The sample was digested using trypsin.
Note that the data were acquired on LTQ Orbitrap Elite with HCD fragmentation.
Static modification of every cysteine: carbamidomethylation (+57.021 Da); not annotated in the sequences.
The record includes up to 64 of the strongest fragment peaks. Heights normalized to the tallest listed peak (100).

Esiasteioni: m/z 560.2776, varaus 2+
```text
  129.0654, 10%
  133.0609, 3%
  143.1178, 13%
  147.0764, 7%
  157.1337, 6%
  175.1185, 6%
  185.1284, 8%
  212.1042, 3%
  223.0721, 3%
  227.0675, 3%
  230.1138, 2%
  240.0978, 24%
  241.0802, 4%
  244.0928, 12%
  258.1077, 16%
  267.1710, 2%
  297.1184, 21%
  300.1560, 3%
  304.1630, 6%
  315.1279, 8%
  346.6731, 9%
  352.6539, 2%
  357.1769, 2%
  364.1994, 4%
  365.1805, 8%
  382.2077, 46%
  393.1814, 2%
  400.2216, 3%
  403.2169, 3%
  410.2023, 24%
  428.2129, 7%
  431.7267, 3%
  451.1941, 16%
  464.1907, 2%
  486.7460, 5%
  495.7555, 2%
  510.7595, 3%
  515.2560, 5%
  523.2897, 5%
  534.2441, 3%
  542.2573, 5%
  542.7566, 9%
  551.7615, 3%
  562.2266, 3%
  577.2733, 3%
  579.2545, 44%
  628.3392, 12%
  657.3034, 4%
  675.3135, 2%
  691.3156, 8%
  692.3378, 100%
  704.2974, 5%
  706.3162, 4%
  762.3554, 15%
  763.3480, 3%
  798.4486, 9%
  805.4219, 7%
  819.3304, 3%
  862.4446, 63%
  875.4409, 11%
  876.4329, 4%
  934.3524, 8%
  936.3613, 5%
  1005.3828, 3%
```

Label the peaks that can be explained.
175.1185 (y1 +R); 304.1630 (y2 +E); 451.1941 (y3 +M(ox)); 579.2545 (y4 +Q); 692.3378 (y5 +L); 346.6731 (y5^2+); 805.4219 (y6 +I); 403.2169 (y6^2+); 862.4446 (y7 +G); 431.7267 (y7^2+); 495.7555 (y8^2+ +Q); 258.1077 (b2 +EQ); 315.1279 (b3 +G); 428.2129 (b4 +I); 515.2560 (y4-CH4SO); 562.2266 (y4-NH3); 628.3392 (y5-CH4SO); 675.3135 (y5-NH3); 798.4486 (y7-CH4SO); 486.7460 (y8-H2O^2+); 240.0978 (b2-H2O); 241.0802 (b2-NH3); 297.1184 (b3-H2O); 410.2023 (b4-H2O); 523.2897 (b5-H2O); 230.1138 (a2); 400.2216 (a4); 551.7615 (parent-NH3^2+)

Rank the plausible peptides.
EQGILQM(ox)ER
Conf.: 99%

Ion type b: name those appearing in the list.
b2, b3 and b4.

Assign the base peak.
m/z 692.3378 is labelled y5, which refers to the last 5 residues (LQMER), charge 1+.

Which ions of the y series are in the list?
y1, y2, y3, y4, y5, y6, y7 and y8.

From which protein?
Pre-mRNA-splicing factor ATP-dependent RNA helicase-like protein cdc28 (cdc28, Q10752), residues 84 to 92.